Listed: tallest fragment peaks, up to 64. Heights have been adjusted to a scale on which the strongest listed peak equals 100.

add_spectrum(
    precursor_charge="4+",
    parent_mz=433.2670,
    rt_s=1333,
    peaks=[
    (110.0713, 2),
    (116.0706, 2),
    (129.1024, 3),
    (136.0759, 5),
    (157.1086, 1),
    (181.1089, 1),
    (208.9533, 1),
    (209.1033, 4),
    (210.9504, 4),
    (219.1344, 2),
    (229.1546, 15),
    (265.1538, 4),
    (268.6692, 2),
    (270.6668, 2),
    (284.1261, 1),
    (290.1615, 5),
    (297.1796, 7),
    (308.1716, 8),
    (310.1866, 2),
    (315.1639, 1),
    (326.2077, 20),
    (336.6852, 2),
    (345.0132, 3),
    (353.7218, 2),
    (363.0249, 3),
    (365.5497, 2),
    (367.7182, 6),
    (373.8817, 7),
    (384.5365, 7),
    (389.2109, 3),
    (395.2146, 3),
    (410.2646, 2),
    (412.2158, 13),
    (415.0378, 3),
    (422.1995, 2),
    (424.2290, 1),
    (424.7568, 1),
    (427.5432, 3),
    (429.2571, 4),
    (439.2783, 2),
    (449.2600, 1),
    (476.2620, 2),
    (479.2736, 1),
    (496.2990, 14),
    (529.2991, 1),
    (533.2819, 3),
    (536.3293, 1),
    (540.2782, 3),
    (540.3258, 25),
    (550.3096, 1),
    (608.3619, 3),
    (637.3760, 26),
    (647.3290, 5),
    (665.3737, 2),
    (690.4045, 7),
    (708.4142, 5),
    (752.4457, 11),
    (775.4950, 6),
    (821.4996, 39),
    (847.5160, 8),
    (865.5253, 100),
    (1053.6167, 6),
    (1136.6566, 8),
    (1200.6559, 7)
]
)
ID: RPKGTPPLPPVRKSSL [90%]
Chemical formula: C78H136N24O20; Theoretical neutral mass: 1729.0363 Da; Precursor mass error: +1.5 ppm; Bonds covered: 6 of 15; Observed mass: 1729.039 Da; Residues the ladder does not order: R1-G4, P9-S14, S15-L16
Fragment matches:
| m/z | ion |
|---|---|
| 219.13 | y2+ |
| 270.67 | b5++ |
| 310.19 | b6-H2O++ |
| 367.72 | b7++ |
| 439.28 | b4+ |
| 540.33 | b5+ |
| 637.38 | b6+ |
| 847.52 | b8+ |
| 865.53 | y8-H2O+ |

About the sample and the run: Sample: Homo sapiens. Recorded for this sample: material: primary tumor tissue (large intestine); clinical group: colorectal adenocarcinoma; extract: HLA class I peptides (W6/32 immunoprecipitation). The experiment did not involve protease digestion of the sample. Instrument | Orbitrap Ascend.